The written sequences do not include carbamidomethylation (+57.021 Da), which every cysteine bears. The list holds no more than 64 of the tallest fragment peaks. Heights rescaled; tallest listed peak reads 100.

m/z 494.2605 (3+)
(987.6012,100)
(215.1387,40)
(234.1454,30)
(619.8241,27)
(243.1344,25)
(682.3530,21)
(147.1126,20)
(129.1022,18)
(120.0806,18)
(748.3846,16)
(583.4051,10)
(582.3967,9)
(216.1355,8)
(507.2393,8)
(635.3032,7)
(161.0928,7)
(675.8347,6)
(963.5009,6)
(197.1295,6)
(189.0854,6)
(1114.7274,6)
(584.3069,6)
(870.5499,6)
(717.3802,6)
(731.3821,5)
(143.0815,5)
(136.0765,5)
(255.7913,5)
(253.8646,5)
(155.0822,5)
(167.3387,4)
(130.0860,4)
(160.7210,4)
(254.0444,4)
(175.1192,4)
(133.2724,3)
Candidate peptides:
* LEAGFSKLQASDSK (confidence 99%)
Precursor error: +1.9 ppm; Share of listed intensity explained: 52%
Assignments:
(987.6012,100) "none"
(215.1387,40) "a2"
(234.1454,30) "y2"
(619.8241,27) "y12(2+)"
(243.1344,25) "b2"
(682.3530,21) "none"
(147.1126,20) "y1"
(129.1022,18) "y1-18"
(120.0806,18) "imm. F"
(748.3846,16) "y7"
(583.4051,10) "none"
(582.3967,9) "none"
(216.1355,8) "y2-18"
(507.2393,8) "y5"
(635.3032,7) "y6"
(161.0928,7) "none"
(675.8347,6) "y13-17(2+)"
(963.5009,6) "y9"
(197.1295,6) "none"
(189.0854,6) "none"
(1114.7274,6) "none"
(584.3069,6) "y11(2+)"
(870.5499,6) "none"
(717.3802,6) "none"
(731.3821,5) "none"
(143.0815,5) "none"
(136.0765,5) "none"
(255.7913,5) "none"
(253.8646,5) "none"
(155.0822,5) "none"
(167.3387,4) "none"
(130.0860,4) "y1-17"
(160.7210,4) "none"
(254.0444,4) "none"
(175.1192,4) "none"
(133.2724,3) "none"

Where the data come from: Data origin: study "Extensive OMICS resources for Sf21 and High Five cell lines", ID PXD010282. Species listed for the study: Spodoptera frugiperda and Trichoplusia ni. The sample: strain: High Five; material: cells; extract: tryptic peptides, high pH reversed-phase prefractionated; method: MaxQuant Andromeda peak list, HCD FTMS. The digesting enzyme was trypsin. Fragments with a clear isotope pattern were recalculated as singly charged ions.